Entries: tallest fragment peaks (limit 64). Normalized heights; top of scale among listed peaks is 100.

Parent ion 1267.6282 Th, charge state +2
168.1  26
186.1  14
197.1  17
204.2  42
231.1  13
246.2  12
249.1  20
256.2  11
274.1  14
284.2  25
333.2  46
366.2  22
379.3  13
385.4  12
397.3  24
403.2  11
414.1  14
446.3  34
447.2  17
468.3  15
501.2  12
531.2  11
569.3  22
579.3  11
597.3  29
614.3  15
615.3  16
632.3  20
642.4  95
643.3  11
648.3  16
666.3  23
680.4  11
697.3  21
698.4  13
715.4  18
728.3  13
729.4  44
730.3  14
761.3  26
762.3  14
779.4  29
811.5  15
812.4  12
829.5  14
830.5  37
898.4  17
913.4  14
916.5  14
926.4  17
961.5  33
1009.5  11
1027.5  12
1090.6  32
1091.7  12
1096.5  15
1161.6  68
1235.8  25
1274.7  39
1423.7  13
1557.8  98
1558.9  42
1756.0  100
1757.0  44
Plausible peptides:
- LSDSQTM[Oxidation]PTPWLAEMTSPVISVK: very strong
Modified residues: oxidation on M7
Calculated monoisotopic mass: 2533.2444 Da
Precursor mass error: -1.0 ppm
Intensity explained: 57%
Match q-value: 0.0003
Species: Mus musculus
Order not fixed by the main ion series: L1-S4, P8-T9, P10-W11, P18-V19, V22-K23
Identified fragments:
168.1  26 none
186.1  14 none
197.1  17 none
204.2  42 none
231.1  13 none
246.2  12 y2
249.1  20 none
256.2  11 none
274.1  14 none
284.2  25 none
333.2  46 y3
366.2  22 none
379.3  13 none
385.4  12 none
397.3  24 none
403.2  11 b4
414.1  14 none
446.3  34 y4
447.2  17 none
468.3  15 none
501.2  12 none
531.2  11 b5
569.3  22 none
579.3  11 none
597.3  29 none
614.3  15 b6-18
615.3  16 b6-17
632.3  20 b6
642.4  95 y6
643.3  11 y6 M+1
648.3  16 none
666.3  23 none
680.4  11 none
697.3  21 none
698.4  13 none
715.4  18 none
728.3  13 none
729.4  44 y7
730.3  14 y7 M+1
761.3  26 b7-18
762.3  14 none
779.4  29 b7
811.5  15 none
812.4  12 none
829.5  14 none
830.5  37 y8
898.4  17 none
913.4  14 none
916.5  14 none
926.4  17 none
961.5  33 y9
1009.5  11 none
1027.5  12 none
1090.6  32 y10
1091.7  12 y10 M+1
1096.5  15 none
1161.6  68 y11
1235.8  25 none
1274.7  39 y12
1423.7  13 none
1557.8  98 y14
1558.9  42 y14 M+1
1756.0  100 y16
1757.0  44 y16 M+1

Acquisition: The sample originates from Mus musculus. Cell surface proteins biotinylated with Sulfo-NHS-SS-biotin and enriched, then digested; about 1 µg loaded on Evotips and separated on an Evosep One (15 cm column, 44 min) coupled to an Orbitrap Fusion Lumos, positive mode, with ion trap CID MS2. Recorded for this sample: material: pancreatic cancer cells; genotype: wild type (parental); extract: cell surface biotinylation enrichment. For digestion, trypsin was used. Acquisition details: instrument Orbitrap Fusion Lumos, fragmentation HCD. MS2 resolution: low (0.5 m/z tolerance).